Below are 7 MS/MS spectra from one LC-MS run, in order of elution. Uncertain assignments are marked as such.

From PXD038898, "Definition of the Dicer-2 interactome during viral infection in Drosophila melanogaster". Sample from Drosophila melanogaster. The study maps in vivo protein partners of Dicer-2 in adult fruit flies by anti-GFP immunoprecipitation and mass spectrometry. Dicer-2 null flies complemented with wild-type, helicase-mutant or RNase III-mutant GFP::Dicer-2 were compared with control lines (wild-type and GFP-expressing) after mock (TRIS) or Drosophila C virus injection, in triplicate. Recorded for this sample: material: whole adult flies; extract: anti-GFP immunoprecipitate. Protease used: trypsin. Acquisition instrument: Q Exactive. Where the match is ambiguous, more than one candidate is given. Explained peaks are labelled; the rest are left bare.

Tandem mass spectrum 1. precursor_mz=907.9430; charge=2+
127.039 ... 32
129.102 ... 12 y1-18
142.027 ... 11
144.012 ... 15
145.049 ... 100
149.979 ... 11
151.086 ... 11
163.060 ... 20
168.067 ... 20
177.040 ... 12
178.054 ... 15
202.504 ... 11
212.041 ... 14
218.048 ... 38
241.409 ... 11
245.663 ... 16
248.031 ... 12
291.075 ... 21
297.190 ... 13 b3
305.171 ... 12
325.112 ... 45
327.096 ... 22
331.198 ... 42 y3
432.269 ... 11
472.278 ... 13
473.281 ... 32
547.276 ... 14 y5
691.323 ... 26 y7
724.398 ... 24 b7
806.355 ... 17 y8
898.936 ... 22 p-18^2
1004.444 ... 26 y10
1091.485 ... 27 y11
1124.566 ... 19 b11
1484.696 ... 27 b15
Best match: KPAAQEVSPTN(deam)GSSEPSK [0.90]
Chemical formula: C75H123N21O31; Calculated mass: 1813.8694 Da; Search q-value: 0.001; Observed mass: 1813.871 Da

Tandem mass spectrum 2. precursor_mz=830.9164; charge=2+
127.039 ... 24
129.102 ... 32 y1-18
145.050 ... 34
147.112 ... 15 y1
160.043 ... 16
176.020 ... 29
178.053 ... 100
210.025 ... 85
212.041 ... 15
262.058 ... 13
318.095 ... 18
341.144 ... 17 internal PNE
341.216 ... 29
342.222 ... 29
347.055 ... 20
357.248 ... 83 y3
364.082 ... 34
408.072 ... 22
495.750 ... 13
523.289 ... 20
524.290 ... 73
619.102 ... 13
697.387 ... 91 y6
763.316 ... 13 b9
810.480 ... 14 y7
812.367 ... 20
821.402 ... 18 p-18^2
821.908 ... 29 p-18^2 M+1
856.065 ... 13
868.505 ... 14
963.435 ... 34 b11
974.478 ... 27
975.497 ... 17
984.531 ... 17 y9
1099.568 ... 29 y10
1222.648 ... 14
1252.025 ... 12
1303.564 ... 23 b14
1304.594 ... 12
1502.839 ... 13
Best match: SGSGGSKDSSLPNEPLK at M+1 [0.90]
Chemical formula: C68H114N20O28; Calculated mass: 1658.8111 Da; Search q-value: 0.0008; Observed mass: 1659.818 Da (M+1 peak)

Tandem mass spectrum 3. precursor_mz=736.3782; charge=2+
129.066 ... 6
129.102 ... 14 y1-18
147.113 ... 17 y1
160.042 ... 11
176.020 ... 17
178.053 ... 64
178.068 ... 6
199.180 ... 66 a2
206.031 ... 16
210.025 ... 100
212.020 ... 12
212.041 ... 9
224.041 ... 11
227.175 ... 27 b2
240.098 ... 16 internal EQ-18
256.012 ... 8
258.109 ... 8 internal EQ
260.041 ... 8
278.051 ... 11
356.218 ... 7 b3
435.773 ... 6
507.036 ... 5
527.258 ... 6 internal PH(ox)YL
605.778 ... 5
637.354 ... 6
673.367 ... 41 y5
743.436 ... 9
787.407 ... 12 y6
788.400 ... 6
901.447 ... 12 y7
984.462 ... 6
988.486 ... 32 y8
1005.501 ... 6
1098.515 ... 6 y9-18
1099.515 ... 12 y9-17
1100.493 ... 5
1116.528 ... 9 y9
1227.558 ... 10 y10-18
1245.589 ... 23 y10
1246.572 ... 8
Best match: LIEQSNNPH(ox)YLK [0.50]; LIEQSNNP(ox)HYLK [0.20]
The peaks do not settle the modification site.
Observed mass: 1470.742 Da

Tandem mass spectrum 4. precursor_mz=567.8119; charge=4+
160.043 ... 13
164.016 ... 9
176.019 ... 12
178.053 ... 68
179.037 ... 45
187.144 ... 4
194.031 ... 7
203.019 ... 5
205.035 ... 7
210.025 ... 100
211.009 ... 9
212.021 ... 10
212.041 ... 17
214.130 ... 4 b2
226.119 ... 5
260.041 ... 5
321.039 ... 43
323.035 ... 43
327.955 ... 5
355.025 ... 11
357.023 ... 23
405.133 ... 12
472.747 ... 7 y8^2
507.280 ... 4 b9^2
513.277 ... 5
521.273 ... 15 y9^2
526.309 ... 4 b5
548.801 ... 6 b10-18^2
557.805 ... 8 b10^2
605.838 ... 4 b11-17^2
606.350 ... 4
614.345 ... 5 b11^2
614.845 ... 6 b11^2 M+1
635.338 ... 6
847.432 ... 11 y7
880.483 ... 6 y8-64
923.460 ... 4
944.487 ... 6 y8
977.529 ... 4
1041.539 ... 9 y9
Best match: GRP(ox)KAPQVYTIPPPKEQM(ox)AK [0.35]
Observed mass: 2267.218 Da

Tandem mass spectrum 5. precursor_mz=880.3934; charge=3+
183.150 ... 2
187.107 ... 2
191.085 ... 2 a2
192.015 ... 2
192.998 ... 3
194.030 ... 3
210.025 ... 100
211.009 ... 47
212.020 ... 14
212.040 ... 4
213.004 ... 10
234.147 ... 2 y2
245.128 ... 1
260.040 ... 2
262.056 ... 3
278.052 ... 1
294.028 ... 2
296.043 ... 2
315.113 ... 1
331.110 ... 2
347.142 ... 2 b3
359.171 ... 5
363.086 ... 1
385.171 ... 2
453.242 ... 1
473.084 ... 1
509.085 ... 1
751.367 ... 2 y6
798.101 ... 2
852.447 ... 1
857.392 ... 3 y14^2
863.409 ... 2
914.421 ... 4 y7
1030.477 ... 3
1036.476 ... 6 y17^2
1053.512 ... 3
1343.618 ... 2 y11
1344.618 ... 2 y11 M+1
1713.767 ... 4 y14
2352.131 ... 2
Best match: SMQGYPFNPC(cam)LTEAQYKEMESK at M+1 [0.90]
Chemical formula: C114H172N28O38S3; Calculated mass: 2637.1549 Da; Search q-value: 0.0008; From protein: Arginine kinase 1 (Argk1, P48610); Observed mass: 2638.158 Da (M+1 peak)

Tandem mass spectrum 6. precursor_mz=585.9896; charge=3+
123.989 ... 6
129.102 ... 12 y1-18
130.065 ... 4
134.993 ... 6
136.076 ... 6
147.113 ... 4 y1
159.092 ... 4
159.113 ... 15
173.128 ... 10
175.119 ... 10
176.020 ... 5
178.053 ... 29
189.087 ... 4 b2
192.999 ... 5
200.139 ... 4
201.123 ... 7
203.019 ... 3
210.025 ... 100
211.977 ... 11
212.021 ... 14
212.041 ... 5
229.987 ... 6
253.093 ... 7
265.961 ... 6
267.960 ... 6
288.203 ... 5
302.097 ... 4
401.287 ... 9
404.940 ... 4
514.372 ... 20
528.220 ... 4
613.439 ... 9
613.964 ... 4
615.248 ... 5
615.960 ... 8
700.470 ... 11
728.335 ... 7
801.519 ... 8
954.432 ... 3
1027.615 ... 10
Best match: TSNLNGLLPGKKEEQK [0.30]; FSFQAFADRLNGIIR at M+1 [0.15]
The evidence is split between these peptides.
Observed mass: 1754.947 Da

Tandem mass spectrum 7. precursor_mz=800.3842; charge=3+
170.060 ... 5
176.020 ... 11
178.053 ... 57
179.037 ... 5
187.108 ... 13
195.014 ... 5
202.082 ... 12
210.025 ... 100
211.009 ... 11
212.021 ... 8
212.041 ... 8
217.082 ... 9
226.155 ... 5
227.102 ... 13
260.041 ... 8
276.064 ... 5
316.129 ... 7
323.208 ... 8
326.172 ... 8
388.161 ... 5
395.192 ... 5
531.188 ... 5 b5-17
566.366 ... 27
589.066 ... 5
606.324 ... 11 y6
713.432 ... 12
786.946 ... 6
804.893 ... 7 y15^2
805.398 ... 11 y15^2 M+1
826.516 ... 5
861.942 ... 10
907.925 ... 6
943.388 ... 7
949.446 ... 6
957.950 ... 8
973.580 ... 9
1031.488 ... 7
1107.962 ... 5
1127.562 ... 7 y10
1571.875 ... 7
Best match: DGNNFQLGSLSHYLNMPAAGYK at M+2 [0.60]
Observed mass: 2398.131 Da (M+2 peak)